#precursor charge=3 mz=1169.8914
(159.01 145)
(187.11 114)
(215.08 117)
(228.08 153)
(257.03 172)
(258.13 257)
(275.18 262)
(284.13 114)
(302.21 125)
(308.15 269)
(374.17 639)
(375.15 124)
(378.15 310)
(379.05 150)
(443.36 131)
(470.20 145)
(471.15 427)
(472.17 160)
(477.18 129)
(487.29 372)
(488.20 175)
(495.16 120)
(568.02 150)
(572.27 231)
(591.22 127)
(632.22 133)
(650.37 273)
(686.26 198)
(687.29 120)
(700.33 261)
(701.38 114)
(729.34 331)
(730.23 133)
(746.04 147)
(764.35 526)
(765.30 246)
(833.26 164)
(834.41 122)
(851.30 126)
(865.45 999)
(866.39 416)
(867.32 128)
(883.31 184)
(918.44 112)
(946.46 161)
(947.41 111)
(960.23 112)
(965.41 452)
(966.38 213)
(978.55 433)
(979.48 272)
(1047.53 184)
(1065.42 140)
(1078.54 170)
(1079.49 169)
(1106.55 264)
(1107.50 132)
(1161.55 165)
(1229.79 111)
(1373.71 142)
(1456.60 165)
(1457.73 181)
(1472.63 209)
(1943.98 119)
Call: FDDVSAESITLSWNPPLYTGGC[Trioxidation]QITNYIVQK (prob. 35%)
Observed mass: 3506.652 Da
Peak annotations: 159.01 is W immonium, 258.13 is y(2)-17, 275.18 is y(2), 374.17 is y(3), 375.15 is y(3) 13C, 378.15 is b(3), 470.20 is y(4)-17, 477.18 is b(4), 487.29 is y(4), 650.37 is y(5), 686.26 is y(12)^2, 764.35 is y(6) or b(7), 833.26 is b(8)-18, 851.30 is b(8), 865.45 is y(7), 866.39 is y(7) 13C, 946.46 is b(9)-18, 947.41 is b(9)-18 13C, 978.55 is y(8), 979.48 is y(8) 13C, 1047.53 is b(10)-18, 1065.42 is b(10), 1106.55 is y(9), 1107.50 is y(9) 13C, 1472.63 is y(13) or y(26)^2

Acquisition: Source organism: Homo sapiens. Conditions of this sample: material: skeletal muscle biopsy; clinical group: healthy (no neuromuscular disorder); extract: whole tissue protein lysate, tryptic digest. The sample was digested using trypsin. Spectra were recorded on Orbitrap Fusion Lumos using HCD fragmentation. Fragment tolerance: 0.5 m/z.